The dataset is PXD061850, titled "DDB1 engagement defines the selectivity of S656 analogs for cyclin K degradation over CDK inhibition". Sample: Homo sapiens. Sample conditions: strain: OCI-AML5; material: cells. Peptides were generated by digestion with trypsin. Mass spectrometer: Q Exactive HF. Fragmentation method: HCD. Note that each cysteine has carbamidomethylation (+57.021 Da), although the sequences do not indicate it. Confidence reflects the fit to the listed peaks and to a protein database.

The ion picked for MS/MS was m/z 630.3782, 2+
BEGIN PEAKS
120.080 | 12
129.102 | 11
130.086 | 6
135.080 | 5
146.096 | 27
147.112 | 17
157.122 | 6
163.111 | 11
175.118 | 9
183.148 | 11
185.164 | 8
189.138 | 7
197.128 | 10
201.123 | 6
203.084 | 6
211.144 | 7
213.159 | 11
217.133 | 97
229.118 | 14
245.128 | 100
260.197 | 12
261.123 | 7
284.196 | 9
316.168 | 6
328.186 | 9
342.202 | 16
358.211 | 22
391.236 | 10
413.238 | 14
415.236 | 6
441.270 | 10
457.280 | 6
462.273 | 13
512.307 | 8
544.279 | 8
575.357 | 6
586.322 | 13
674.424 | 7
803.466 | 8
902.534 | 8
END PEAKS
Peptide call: (+26.02)-FALVEVIAMIK
Certainty: good
Modifications: an acetaldehyde adduct on the N-terminus; Theoretical neutral mass: 1258.7359 Da; Precursor neutral mass: 1258.742 Da
Labelled peaks:
BEGIN PEAKS
120.080 | 12 (immonium F)
129.102 | 11 (y(1)-H2O)
130.086 | 6 (y(1)-NH3)
135.080 | 5 (unassigned)
146.096 | 27 (a(1))
147.112 | 17 (y(1))
157.122 | 6 (unassigned)
163.111 | 11 (unassigned)
175.118 | 9 (unassigned)
183.148 | 11 (unassigned)
185.164 | 8 (internal LV-CO)
189.138 | 7 (unassigned)
197.128 | 10 (unassigned)
201.123 | 6 (internal VE-CO)
203.084 | 6 (internal AM)
211.144 | 7 (unassigned)
213.159 | 11 (internal LV)
217.133 | 97 (a(2))
229.118 | 14 (internal VE)
245.128 | 100 (b(2))
260.197 | 12 (y(2))
261.123 | 7 (unassigned)
284.196 | 9 (internal ALV)
316.168 | 6 (internal IAM)
328.186 | 9 (internal VEV)
342.202 | 16 (internal LVE)
358.211 | 22 (b(3))
391.236 | 10 (y(3))
413.238 | 14 (internal ALVE)
415.236 | 6 (internal VIAM)
441.270 | 10 (internal LVEV)
457.280 | 6 (b(4))
462.273 | 13 (y(4))
512.307 | 8 (unassigned)
544.279 | 8 (unassigned)
575.357 | 6 (y(5))
586.322 | 13 (b(5))
674.424 | 7 (y(6))
803.466 | 8 (y(7))
902.534 | 8 (y(8))
END PEAKS